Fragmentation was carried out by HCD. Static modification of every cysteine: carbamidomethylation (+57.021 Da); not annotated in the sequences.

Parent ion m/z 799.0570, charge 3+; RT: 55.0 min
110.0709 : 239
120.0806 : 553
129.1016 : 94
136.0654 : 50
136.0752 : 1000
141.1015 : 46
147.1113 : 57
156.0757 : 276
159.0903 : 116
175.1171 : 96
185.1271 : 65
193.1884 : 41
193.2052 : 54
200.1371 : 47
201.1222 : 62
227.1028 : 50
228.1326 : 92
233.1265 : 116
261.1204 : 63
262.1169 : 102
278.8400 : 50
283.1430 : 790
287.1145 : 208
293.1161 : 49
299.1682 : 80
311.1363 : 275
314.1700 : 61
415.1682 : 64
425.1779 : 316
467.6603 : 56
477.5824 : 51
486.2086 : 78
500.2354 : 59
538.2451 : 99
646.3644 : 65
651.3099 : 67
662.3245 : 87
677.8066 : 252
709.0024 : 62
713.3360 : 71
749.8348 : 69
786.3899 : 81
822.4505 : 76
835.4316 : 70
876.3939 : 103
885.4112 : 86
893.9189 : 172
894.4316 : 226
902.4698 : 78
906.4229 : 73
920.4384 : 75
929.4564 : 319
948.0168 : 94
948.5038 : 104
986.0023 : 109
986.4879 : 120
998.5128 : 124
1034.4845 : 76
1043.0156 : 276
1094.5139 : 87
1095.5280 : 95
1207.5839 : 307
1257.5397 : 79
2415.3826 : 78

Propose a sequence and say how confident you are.
YFNLASQGGHILAFYNLAQMH 0.99

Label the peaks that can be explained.
imm. H = 110.0709; imm. F = 120.0806; imm. Y = 136.0752; y1 = 156.0757; LA internal = 185.1271; NL-CO internal = 200.1371; NL internal = 228.1326; FN internal = 262.1169; a2 = 283.1430; y2 = 287.1145; NLA internal = 299.1682; b2 = 311.1363; y3 = 415.1682; b3 = 425.1779; y4 = 486.2086; b10++ = 538.2451; y6 = 713.3360; y14++ = 786.3899; y7 = 876.3939; y16-NH3++ = 885.4112; y16++ = 893.9189; y17-H2O++ = 920.4384; y17++ = 929.4564; y18++ = 986.0023; y19-NH3++ = 1034.4845; y19++ = 1043.0156; y9 = 1094.5139; y10 = 1207.5839

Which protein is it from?
Protein sel-1 homolog 1 (SEL1L, Q9UBV2), residues 509 to 529.

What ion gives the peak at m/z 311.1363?
The ion at m/z 311.1363 is b2, corresponding to the first 2 residues (YF), charge 1+.

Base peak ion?
m/z 136.0752 corresponds to imm. Y, i.e. the immonium ion of tyrosine.